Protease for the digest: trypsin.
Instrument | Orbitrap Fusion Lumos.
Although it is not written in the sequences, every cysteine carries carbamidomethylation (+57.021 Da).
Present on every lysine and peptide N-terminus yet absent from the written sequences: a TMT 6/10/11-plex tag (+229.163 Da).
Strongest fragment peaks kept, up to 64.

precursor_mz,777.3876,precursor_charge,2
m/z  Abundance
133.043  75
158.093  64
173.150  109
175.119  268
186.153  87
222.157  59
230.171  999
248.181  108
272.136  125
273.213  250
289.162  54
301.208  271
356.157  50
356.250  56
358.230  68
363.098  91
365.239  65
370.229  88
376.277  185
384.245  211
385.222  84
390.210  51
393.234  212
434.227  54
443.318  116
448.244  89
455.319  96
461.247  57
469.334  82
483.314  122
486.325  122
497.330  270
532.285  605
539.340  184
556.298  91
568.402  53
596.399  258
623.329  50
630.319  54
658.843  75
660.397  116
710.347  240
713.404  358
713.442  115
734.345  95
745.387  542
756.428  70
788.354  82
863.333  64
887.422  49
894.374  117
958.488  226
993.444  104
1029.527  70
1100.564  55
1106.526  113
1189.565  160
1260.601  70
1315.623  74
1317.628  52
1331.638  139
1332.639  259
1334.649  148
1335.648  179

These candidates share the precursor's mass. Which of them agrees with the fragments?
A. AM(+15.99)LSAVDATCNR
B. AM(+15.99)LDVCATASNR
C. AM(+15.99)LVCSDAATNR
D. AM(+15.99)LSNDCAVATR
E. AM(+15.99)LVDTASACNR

Choice C, AM(+15.99)LVCSDAATNR. Tally of matched b and y ions: 6 for A, 6 for B, 12 for C, 5 for D and 8 for E.

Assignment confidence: confident
Peaks accounted for:
| m/z | ion |
|---|---|
| 133.043 | Imm-C(cam) |
| 158.093 | y(1)-NH3 |
| 175.119 | y(1) |
| 230.171 | intact tag |
| 272.136 | y(2)-NH3 |
| 273.213 | a(1) |
| 289.162 | y(2) |
| 301.208 | b(1) |
| 363.098 | internal-CSD |
| 384.245 | b(2)-CH4SO |
| 390.210 | y(3) |
| 448.244 | b(2) |
| 461.247 | y(4) |
| 497.330 | b(3)-CH4SO |
| 532.285 | y(5) |
| 596.399 | b(4)-CH4SO |
| 660.397 | b(4) |
| 734.345 | y(7) |
| 745.387 | precursor-CH4SO++ |
| 756.428 | b(5)-CH4SO |
| 894.374 | y(8) |
| 958.488 | b(7)-CH4SO |
| 993.444 | y(9) |
| 1029.527 | b(8)-CH4SO |
| 1100.564 | b(9)-CH4SO |
| 1106.526 | y(10) |
| 1189.565 | y(11)-CH4SO |